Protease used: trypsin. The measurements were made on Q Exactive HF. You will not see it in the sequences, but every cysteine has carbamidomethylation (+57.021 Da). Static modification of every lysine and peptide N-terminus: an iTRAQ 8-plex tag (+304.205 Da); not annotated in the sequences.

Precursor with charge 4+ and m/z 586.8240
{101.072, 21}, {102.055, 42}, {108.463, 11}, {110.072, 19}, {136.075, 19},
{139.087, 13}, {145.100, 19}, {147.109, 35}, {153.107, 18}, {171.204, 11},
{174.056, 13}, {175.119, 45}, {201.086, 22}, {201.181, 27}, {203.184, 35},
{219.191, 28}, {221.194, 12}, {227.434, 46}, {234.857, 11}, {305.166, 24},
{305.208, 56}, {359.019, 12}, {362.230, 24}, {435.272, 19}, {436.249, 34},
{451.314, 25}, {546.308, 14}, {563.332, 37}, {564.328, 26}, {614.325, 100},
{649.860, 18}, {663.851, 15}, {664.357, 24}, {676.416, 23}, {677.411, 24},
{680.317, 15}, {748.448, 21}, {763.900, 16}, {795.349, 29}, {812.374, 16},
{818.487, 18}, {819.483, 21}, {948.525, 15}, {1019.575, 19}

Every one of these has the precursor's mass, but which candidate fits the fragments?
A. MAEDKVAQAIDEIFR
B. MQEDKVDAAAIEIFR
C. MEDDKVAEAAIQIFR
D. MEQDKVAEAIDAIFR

C, peptide MEDDKVAEAAIQIFR.

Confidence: high
Ions assigned: 614.325 (b5++); 175.119 (y1); 102.055 (imm. E); 563.332 (y4); 436.249 (b1); 795.349 (b4); 305.166 (y2-NH3); 664.357 (b6++ isotope); 676.416 (y5); 101.072 (imm. Q); 435.272 (y3); 818.487 (y7); 763.900 (b8++); 680.317 (b3); 663.851 (b6++); 546.308 (y4-NH3)